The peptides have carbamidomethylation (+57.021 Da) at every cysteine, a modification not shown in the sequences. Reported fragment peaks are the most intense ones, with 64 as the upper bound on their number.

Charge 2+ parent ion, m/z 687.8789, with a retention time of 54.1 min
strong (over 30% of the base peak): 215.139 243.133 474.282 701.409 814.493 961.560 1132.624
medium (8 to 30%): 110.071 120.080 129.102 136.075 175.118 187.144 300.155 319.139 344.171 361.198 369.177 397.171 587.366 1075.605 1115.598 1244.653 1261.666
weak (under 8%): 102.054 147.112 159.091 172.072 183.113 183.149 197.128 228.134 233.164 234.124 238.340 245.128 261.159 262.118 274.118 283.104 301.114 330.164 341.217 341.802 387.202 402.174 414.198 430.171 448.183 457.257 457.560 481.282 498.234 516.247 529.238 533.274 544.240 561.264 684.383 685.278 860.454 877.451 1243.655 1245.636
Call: LEGNFLNILWR [confident, 99%]
Monoisotopic mass: 1373.7456 Da | Mass error: -1.7 ppm | Matched intensity: 83% | Protein: Cell division protein FtsA (ftsA, A0A2M8TW97) | Protein positions: 149-159 | Species: Prevotella intermedia | Observed mass: 1373.743 Da | Order taken from the database: none
Peak identities: {"E immonium": 102.05, "F immonium": 120.08, "W immonium": 159.09, "internal-GN": 172.07, "y_1": 175.12, "a_2": 215.14, "internal-LN": 228.13, "internal-FL-CO": 233.16, "internal-NF-CO": 234.12, "b_2": 243.13, "internal-FL": 261.16, "internal-NF": 262.12, "internal-EGN-H2O": 283.10, "b_3": 300.16, "internal-EGN": 301.11, "internal-GNF": 319.14, "internal-LNI": 341.22, "y_2-NH3": 344.17, "y_2": 361.20, "b_4-NH3": 397.17, "b_4": 414.20, "internal-EGNF": 448.18, "y_3-NH3": 457.26, "y_3": 474.28, "y_7 2+": 481.28, "a_5": 533.27, "b_5-NH3": 544.24, "b_5": 561.26, "y_4": 587.37, "y_5-NH3": 684.38, "y_5": 701.41, "y_6": 814.49, "y_7": 961.56, "y_8": 1075.61, "y_9-NH3": 1115.60, "y_9": 1132.62, "y_10-H2O": 1243.66, "y_10": 1261.67}

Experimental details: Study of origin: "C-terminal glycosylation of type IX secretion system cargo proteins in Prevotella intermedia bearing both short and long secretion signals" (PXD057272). The sample analysed here came from Prevotella intermedia ATCC 25611 = DSM 20706. Conditions of this sample: strain: ATCC 25611; medium: brain-heart infusion and tryptic soy broth with hemin, vitamin K and cysteine; time: 24 h growth. The protease used was trypsin. Instrument of acquisition: Orbitrap Fusion Lumos.